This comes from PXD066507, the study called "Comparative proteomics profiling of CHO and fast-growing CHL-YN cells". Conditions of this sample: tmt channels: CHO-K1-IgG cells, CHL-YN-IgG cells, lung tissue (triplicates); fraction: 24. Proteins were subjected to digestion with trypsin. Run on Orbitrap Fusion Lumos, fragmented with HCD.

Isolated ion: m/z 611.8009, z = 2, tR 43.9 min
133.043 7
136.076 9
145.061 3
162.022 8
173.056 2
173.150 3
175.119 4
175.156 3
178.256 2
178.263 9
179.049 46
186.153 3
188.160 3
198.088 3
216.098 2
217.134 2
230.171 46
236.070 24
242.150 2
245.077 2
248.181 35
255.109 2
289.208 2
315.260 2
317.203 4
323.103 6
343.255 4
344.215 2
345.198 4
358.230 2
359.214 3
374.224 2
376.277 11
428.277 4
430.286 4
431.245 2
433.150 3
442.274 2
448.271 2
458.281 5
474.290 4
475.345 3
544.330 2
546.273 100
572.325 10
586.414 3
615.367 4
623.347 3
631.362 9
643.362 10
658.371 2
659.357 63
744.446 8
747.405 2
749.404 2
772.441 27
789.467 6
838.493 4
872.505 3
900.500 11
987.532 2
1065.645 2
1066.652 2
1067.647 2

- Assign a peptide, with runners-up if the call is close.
    [+229.1629]-SGGDILQSGC[+57.0215] (99%)

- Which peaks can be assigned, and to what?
  y1: 179.049
y2: 236.070
y3: 323.103
b1: 317.203
b2: 374.224
b3: 431.245
b4: 546.273
b5: 659.357
b6: 772.441
b7: 900.500
b8: 987.532
y4-H2O: 433.150
a1: 289.208
a5: 631.362
a6: 744.446
a7: 872.505
int. SG: 145.061
int. GD: 173.056
int. QS-H2O: 198.088
int. QS: 216.098
int. LQ: 242.150
Imm-C(cam): 133.043
cleaved tag: 230.171

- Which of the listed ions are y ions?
  y1, y2 and y3.

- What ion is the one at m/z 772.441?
  Assignment for m/z 772.441: b6, i.e. the first 6 residues (SGGDIL), charge 1+.